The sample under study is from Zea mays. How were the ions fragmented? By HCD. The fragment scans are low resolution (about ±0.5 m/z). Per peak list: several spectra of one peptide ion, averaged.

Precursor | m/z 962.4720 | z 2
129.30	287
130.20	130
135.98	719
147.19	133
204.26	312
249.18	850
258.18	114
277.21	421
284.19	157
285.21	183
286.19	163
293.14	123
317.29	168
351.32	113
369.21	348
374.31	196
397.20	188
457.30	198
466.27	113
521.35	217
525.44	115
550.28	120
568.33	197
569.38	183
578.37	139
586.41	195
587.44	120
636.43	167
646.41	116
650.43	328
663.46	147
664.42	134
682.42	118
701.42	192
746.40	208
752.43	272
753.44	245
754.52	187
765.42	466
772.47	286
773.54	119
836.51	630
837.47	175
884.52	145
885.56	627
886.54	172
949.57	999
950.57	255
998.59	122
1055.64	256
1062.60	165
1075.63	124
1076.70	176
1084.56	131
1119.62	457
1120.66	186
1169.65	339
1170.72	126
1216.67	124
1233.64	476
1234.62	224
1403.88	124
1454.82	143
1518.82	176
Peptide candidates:
1. LYEN[Deamidated]GINGILADEM[Oxidation]GLGK (prob. 0.98)
Chemical formula: C83H134N20O30S
Theoretical neutral mass: 1922.9295 Da
Residues whose order the peaks leave open: L1-Y2, E13-M14
Ions assigned: y(1) 147.19; y(2) 204.26; y(3) 317.29; y(4) 374.31; y(6) 650.43; y(7) 765.42; y(8) 836.51; y(9) 949.57; y(10) 1062.60; y(11) 1119.62; y(12) 1233.64; y(14) 1403.88; y(15) 1518.82; b(2) 277.21; b(5) 578.37; y(12)-NH3 1216.67; a(2) 249.18; a(5) 550.28; a(6) 663.46; y(5) or b(4) 521.35; imm(Y) 135.98; y(8) isotope 837.47; y(9) isotope 950.57; y(11) isotope 1120.66; y(12) isotope 1234.62